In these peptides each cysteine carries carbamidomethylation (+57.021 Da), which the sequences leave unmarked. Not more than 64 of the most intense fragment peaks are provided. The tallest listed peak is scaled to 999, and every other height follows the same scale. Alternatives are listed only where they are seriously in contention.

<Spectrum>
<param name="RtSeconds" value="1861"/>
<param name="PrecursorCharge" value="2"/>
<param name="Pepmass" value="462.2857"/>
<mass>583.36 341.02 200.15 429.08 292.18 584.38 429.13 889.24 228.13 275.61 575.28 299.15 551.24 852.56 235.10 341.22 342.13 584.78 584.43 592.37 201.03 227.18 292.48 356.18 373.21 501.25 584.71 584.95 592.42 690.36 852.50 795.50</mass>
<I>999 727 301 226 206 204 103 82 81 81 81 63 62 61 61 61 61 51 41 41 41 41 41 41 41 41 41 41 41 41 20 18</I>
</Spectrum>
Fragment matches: 200.15 a3+; 292.18 y5++; 341.22 b4+; 373.21 y3+; 583.36 y5+; 795.50 y7+; 852.56 y8+
Possible sequences:
- AGVIPITPR	confident
Modified residues: none; Formula: C42H74N12O11; Matched intensity: 42%; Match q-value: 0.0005; Measured neutral mass: 922.557 Da; Order taken from the database: V3-I4, P5-I6, T7-R9

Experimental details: Material from Corchorus olitorius was analysed. Sample conditions: strain: O-4; material: seedling. Digestion enzyme: trypsin. Recorded on TripleTOF 6600.